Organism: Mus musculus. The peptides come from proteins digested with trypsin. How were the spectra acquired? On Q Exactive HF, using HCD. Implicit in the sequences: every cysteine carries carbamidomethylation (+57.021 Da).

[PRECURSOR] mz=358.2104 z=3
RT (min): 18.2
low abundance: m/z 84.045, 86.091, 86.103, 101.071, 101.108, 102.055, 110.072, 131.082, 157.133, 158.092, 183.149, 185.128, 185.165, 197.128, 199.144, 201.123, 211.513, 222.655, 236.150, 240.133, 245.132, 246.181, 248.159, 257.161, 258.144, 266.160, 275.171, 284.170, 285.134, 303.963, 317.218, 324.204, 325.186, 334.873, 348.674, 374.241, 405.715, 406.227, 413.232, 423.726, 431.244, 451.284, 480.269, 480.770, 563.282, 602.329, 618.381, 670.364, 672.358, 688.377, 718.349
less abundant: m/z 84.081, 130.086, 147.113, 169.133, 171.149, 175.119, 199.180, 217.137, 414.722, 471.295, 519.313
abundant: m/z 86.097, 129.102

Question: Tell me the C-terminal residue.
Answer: It is lysine (K).

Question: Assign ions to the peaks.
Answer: 147.113 (y1 +K) | 284.170 (y2 +H) | 431.244 (y3 +F) | 688.377 (y5 +EK) | 423.726 (y7 2+ +GT) | 480.269 (y8 2+ +I) | 129.102 (y1-H2O) | 130.086 (y1-NH3) | 266.160 (y2-H2O) | 413.232 (y3-H2O) | 670.364 (y5-H2O) | 414.722 (y7-H2O 2+) | 199.180 (a2) | 84.045 (Imm-E-H2O) | 84.081 (Imm-K-NH3) | 86.097 (Imm-L/I) | 101.108 (Imm-K) | 102.055 (Imm-E) | 110.072 (Imm-H) | 480.770 (y8 2+ iso1)

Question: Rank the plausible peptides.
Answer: LIGTEKFHK, probability 0.99

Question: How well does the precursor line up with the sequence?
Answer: theoretical_mz=358.2098; error=+1.6 ppm.